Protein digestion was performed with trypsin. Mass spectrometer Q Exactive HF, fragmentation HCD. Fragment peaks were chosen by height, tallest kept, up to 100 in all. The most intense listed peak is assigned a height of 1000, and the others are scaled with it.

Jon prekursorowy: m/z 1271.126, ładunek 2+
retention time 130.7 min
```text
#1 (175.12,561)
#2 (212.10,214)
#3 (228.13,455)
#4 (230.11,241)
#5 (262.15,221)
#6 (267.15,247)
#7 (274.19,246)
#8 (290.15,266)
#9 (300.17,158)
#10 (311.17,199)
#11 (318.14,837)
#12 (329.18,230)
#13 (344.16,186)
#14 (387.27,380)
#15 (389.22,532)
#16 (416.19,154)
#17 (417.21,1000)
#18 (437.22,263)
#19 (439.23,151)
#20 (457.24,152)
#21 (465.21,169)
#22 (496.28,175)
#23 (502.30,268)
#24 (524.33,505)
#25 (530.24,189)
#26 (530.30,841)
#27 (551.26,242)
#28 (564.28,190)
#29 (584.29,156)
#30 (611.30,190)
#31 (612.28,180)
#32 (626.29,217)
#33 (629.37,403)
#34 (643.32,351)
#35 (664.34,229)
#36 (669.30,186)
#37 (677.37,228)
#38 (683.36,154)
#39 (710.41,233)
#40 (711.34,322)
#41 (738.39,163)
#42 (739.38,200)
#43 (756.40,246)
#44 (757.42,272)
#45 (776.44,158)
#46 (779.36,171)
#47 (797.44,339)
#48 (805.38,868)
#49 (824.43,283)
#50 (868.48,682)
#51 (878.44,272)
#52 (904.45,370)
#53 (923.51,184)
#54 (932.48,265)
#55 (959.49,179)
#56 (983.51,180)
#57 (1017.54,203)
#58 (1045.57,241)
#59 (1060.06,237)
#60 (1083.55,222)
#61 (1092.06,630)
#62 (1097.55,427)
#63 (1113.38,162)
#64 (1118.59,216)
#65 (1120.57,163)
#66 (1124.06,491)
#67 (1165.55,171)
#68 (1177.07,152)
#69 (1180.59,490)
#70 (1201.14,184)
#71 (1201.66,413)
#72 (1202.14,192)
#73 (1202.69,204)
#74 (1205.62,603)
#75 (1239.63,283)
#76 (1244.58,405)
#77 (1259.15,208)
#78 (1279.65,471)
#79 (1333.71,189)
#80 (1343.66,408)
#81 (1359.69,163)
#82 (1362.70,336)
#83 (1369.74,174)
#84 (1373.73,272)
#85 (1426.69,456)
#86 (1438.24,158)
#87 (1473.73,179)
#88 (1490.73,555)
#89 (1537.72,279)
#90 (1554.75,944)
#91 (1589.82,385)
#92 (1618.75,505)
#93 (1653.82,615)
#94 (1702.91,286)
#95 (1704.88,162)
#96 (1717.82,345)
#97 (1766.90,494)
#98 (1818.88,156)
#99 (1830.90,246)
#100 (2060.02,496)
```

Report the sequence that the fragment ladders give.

The neutral mass calculated from the precursor m/z 1271.126 and charge 2+ is 2540.237 Da.

Take water plus a proton (19.018) as the start and read the y series from the C-terminus:
y1 175.12: +156.10 = R
y2 274.19: +99.07 = V
y3 387.27: +113.08 = L/I
y4 524.33: +137.06 = H
y5 710.41: +186.08 = W
y6 797.44: +87.03 = S
y7 868.48: +71.04 = A
y8 983.51: +115.03 = D
y9 1097.55: +114.04 = N
y10 1244.58: +147.03 = M(+15.99)
y11 1343.66: +99.08 = V
y13 1618.75: +275.09 = maybe M(+15.99) + Q; order not shown
y14 1717.82: +99.07 = V
y15 1830.90: +113.08 = L/I
Subtract the last y ion from the whole peptide (MH+): 710.34 = a stretch of undetermined residues

The b ions, taken from the N-terminus, build up from a proton (1.007):
b? 612.28: +611.27 = a stretch of undetermined residues
b? 711.34: +99.06 = V
b? 824.43: +113.09 = L/I
b? 923.51: +99.08 = V

That gives [611.27 Da]VLV[275.09 Da]VM(+15.99)NDASWHLVR; these steps do not settle the rest. L stands for leucine or isoleucine, which have the same mass.

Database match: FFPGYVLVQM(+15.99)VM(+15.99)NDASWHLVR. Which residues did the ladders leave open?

Gap 611.27 -> FFPGY (611.274)
Gap 275.09 -> QM(+15.99) (275.094)
Its calculated mass is 2540.234 Da, and the precursor gives 2540.237.

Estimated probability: 99%
Matched peaks: 175.12 y1; 274.19 y2; 387.27 y3; 524.33 y4; 710.41 y5; 797.44 y6; 868.48 y7; 983.51 y8; 1097.55 y9; 1244.58 y10; 1343.66 y11; 1618.75 y13; 1717.82 y14; 1830.90 y15; 1124.06 y19²⁺; 612.28 b5; 711.34 b6; 824.43 b7; 923.51 b8; 1554.75 y13-CH4SO; 1653.82 y14-CH4SO; 1766.90 y15-CH4SO; 1092.06 y19-CH4SO²⁺; 1180.59 b10-H2O; 1279.65 b11-H2O; 1426.69 b12-H2O; 267.15 a2; 584.29 a5; 683.36 a6; 318.14 PGY internal; 417.21 PGYV internal; 465.21 FPGY internal; 530.30 PGYVL internal; 629.37 PGYVLV internal